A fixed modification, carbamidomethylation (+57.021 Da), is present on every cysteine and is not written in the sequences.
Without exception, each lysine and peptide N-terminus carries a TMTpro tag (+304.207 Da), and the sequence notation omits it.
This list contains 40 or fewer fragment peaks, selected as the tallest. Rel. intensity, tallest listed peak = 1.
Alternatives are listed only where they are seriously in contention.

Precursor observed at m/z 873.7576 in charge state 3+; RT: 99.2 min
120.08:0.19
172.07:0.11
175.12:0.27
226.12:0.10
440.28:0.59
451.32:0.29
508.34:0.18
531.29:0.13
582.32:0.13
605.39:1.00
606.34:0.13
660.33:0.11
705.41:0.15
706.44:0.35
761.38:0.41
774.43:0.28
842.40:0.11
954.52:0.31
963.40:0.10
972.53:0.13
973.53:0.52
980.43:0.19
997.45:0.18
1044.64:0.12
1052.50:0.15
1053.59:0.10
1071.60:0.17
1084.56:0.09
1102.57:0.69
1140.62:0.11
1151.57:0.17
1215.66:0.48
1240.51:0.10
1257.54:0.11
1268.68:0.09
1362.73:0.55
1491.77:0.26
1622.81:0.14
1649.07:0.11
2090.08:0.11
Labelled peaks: imm(F) 120.08 | y1 175.12 | y4 531.29 | y5 660.33 | y6 761.38 | y8 973.53 | b6-NH3 980.43 | b6 997.45 | y9-H2O 1084.56 | y9 1102.57 | y10 1215.66 | b8-NH3 1240.51 | b8 1257.54 | y11 1362.73 | y12 1491.77 | y13 1622.81
Sequence: NGDENYMEFLEVLTEQLDR
Confidence in the match: 0.99
Mods: only the fixed ones | Theoretical neutral mass: 2618.2495 Da | Precursor mass error: +0.6 ppm | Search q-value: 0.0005 | Protein match: Solute carrier family 12 member 5 (Slc12a5, Q63633) | Location: 1105-1123

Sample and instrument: In terms of species, the sample is from Rattus norvegicus. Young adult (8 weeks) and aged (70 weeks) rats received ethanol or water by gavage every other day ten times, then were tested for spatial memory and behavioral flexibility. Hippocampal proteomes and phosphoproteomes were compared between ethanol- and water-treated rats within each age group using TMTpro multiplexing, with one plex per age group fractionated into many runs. Experimental condition: material: hippocampus; time: young adult (8 weeks old at start); tmt mix: ethanol gavage and water gavage rats; fraction: 20. Digestion of the proteins employed trypsin. The spectra were recorded on Q Exactive HF.